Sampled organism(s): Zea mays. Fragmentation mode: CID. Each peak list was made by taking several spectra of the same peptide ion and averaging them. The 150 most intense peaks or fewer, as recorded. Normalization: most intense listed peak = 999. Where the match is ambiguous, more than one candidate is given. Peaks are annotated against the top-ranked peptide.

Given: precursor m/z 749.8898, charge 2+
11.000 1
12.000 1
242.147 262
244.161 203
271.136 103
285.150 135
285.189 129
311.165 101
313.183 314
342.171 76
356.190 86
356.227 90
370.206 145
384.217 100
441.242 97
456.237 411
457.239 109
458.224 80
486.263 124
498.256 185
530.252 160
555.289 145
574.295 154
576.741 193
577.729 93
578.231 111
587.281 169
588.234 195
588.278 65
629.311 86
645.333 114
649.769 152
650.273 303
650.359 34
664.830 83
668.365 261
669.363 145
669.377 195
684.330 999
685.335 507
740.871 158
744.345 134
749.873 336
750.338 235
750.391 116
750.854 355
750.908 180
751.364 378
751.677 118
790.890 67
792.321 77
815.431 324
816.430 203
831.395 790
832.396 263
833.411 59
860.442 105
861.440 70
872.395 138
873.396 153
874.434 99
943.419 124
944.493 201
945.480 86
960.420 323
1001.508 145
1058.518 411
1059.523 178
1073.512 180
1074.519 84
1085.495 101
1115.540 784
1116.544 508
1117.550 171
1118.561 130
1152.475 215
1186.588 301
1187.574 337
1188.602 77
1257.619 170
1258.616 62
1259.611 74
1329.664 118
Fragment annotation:
684.330 y6
831.395 y7
1115.540 y11
1116.544 y11 iso1
685.335 y6 iso1
456.237 y4
1058.518 y10
1187.574 y12 iso1
749.873 prec++
815.431 b10
313.183 b4
1186.588 y12
832.396 y7 iso1
242.147 b3
668.365 b9
244.161 y2
816.430 b10 iso1
944.493 y8
669.377 b9 iso1
498.256 b7
1059.523 y10 iso1
1117.550 y11 iso2
1257.619 y13
587.281 y5
740.871 prec-H2O++
1001.508 y9
555.289 b8
669.363 b9 iso1
285.150 GGGL internal
1118.561 y11 iso3
285.189 a4
457.239 y4 iso1
271.136 AAAG internal
384.217 b5
441.242 b6
356.227 a5
629.311 y13++
664.830 y14++
1259.611 y13 iso2
588.278 y5 iso1
1258.616 y13 iso1
833.411 y7 iso2
650.359 b9-H2O
Assignment: AVAAAGGGLFPMPDPK
Posterior probability: 0.99
Close rivals: none close
PTMs: none
Molecular formula: C68H107N17O19S
Calculated mass: 1497.7650 Da
Backbone bonds with an ion: 12 of 15